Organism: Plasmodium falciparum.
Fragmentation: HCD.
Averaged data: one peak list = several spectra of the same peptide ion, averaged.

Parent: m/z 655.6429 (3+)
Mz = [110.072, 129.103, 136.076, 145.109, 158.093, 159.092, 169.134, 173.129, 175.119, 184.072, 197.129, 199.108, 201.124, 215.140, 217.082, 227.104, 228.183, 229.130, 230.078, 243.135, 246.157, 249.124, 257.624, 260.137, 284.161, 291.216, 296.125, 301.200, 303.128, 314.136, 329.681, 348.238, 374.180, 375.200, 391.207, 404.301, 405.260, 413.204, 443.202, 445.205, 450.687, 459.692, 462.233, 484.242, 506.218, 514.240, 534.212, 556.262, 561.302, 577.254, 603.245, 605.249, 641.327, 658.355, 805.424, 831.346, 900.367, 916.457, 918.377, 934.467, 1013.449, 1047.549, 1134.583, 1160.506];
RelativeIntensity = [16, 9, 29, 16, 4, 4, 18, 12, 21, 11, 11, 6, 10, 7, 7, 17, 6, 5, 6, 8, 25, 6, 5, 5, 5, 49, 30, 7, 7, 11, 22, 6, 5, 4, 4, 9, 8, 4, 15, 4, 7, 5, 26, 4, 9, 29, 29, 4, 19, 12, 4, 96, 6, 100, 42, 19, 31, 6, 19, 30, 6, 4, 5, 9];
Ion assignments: y1 175.12, y2 246.16, y3 375.20, y4 462.23, y5 561.30, y6 658.36, y6^2 329.68, y7 805.42, y8 934.47, y9 1047.55, y10 1134.58, b1 260.14, b2 374.18, b3 534.21, b4 605.25, b6 831.35, b7 918.38, b9 1160.51, y1-NH3 158.09, y2-NH3 229.13, y4-NH3 445.21, y6-NH3 641.33, y8-H2O 916.46, b7-H2O 900.37, b8-H2O 1013.45, a3 506.22, a4 577.25, int PV-CO 169.13, int SI-CO 173.13, int PV 197.13, int PE-CO 199.11, int SI 201.12, int IE-CO 215.14, int ES 217.08, int PE 227.10, int IE 243.14, int PVS 284.16, int PES-H2O 296.13, int PES 314.14, int PVSE 413.20, int PVSEA 484.24, int PESIE 556.26, tag ion 145.11
Best hit: (itraq4)-DNC(cam)APESIEFPVSEAR (prob. 0.99)
Calculated mass: 1963.9067 Da
Cleavages seen: 14 of 15
Order not shown by the fragments: P5-E6